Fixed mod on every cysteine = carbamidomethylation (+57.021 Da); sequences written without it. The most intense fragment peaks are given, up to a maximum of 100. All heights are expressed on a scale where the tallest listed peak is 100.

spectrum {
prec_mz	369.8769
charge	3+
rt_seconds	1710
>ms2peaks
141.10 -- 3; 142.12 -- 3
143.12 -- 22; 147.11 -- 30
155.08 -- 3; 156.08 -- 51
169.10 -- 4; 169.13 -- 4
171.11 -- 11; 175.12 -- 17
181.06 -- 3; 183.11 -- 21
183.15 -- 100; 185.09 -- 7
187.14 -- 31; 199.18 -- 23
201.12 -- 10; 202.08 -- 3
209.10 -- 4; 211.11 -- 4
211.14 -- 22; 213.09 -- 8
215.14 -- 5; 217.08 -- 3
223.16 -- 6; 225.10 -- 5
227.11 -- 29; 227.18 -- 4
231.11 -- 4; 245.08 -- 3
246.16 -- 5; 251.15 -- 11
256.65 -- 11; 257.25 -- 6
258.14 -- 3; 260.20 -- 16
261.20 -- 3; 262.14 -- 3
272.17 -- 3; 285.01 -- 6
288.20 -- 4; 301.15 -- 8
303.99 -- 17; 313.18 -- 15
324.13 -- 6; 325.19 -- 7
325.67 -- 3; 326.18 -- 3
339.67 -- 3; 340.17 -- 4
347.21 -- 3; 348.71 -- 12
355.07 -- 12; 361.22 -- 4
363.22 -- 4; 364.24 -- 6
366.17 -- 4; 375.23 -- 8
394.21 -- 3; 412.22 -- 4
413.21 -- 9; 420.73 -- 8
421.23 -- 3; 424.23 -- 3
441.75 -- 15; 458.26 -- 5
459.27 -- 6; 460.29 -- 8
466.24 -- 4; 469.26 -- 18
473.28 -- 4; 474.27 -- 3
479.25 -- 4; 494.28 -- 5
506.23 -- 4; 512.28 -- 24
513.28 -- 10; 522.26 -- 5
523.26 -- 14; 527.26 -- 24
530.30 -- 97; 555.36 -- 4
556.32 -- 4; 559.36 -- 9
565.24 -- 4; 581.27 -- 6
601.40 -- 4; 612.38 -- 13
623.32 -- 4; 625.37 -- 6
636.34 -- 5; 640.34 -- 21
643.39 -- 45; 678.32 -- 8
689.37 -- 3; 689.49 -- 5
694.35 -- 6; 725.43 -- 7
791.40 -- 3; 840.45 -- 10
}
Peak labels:
147.11 y1
260.20 y2
187.14 y3++
725.43 y6
363.22 y6++
840.45 y7
420.73 y7++
469.26 y8++
313.18 y8+++
171.11 b2
412.22 y7-NH3++
143.12 a2
Leading candidate: VAPDSHQLIK [0.90]
Modified residues: none
Molecular formula: C49H82N14O15
Calculated mass: 1106.6084 Da
Matched intensity: 16%
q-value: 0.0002
Source protein: Speckle targeted PIP5K1A-regulated poly(A) polymerase (TUT1, Q1JPD6)
Protein's organism: Bos taurus
Neutral mass: 1106.609 Da
Residues whose order the peaks leave open: V1-A2, S5-Q7

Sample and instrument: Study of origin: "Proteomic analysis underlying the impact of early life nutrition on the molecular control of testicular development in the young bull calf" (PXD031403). Organism of origin: Bos taurus. Conditions of this sample: material: testes parenchyma. Protease used: trypsin. Note that the data were acquired on Q Exactive with HCD fragmentation.